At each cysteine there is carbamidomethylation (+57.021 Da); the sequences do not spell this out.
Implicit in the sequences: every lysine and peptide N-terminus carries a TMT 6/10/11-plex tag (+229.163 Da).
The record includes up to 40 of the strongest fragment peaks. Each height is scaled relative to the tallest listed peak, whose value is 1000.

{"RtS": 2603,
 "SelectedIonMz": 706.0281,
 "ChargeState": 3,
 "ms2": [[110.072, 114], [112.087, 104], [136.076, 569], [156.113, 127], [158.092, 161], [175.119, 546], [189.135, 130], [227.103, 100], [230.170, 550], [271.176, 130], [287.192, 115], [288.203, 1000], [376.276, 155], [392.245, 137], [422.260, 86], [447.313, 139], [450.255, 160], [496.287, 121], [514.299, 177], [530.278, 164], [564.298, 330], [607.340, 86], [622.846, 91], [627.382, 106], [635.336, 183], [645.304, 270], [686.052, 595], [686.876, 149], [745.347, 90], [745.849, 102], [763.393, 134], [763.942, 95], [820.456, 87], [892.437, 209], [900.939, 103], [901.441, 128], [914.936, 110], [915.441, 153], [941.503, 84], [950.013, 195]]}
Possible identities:
1. GYNAQEYYDRIPELR (99%)
Error: +1.7 ppm; Matched intensity: 68%; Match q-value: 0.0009; Measured neutral mass: 2115.062 Da; Order taken from the database: Y7-D9, P12-E13
Peak assignments: 175.119 [y1], 288.203 [y2], 514.299 [y4], 627.382 [y5], 392.245 [y6(2+)], 915.441 [y14(2+)], 287.192 [b1], 450.255 [b2], 564.298 [b3], 635.336 [b4], 763.393 [b5], 892.437 [b6], 745.347 [b10(2+)], 914.936 [b13(2+)], 158.092 [y1-NH3], 271.176 [y2-NH3], 496.287 [y4-H2O], 422.260 [a2], 607.340 [a4], 227.103 [internal-PE], 112.087 [imm R-NH3], 136.076 [imm Y], 230.170 [whole tag], 745.849 [b10(2+)+i]

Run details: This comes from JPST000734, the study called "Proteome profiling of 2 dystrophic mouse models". The sample is from Mus musculus. Digestion was done with trypsin. Acquisition: HCD on Q Exactive.